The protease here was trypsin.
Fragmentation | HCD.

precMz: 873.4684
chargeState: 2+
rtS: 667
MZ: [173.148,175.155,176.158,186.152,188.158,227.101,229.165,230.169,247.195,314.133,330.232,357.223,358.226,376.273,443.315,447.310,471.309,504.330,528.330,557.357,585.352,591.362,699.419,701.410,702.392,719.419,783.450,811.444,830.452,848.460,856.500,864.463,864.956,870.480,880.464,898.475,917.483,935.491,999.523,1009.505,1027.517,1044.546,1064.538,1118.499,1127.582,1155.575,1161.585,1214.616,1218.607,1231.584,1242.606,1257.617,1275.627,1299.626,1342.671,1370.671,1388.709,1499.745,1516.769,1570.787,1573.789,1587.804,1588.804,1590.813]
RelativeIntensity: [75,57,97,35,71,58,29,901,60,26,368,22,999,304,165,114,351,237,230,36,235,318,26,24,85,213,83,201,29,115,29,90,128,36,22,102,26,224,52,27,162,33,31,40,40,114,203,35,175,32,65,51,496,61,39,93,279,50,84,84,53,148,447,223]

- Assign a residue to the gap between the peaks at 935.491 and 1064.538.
  The spacing comes out at 129.047. That corresponds to glutamate (E), residue mass 129.043.

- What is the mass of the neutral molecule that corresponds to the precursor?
  1744.922 Da = 2 × (m/z − 1.00728).

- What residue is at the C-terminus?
  Residue: lysine (K).

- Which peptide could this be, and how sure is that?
  (+229.16)-QIGGPESEQSGAK(+229.16)
Probability: 0.99

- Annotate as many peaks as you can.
  internal PE (227.101) | whole tag (230.169) | internal PES (314.133) | a1 (330.232) | b1 (358.226) | y1 (376.273) | a2 (443.315) | y2 (447.310) | b2 (471.309) | y3 (504.330) | b3 (528.330) | a4 (557.357) | b4 (585.352) | y4 (591.362) | y5-H2O (701.410) | y5-NH3 (702.392) | y5 (719.419) | a6 (783.450) | b6 (811.444) | y6-H2O (830.452) | y6 (848.460) | parent-H2O++ (864.463) | parent-NH3++ (864.956) | a7 (870.480) | b7-H2O (880.464) | b7 (898.475) | y7-H2O (917.483) | y7 (935.491) | a8 (999.523) | b8-H2O (1009.505) | b8 (1027.517) | y8 (1064.538) | a9 (1127.582) | b9 (1155.575) | y9 (1161.585) | a10 (1214.616) | y10 (1218.607) | b10 (1242.606) | y11-H2O (1257.617) | y11 (1275.627) | b11 (1299.626) | a12 (1342.671) | b12 (1370.671) | y12 (1388.709)

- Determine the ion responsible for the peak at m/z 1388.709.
  The peak at m/z 1388.709 belongs to y12, i.e. the last 12 residues (IGGPESEQSGAK), charge 1+.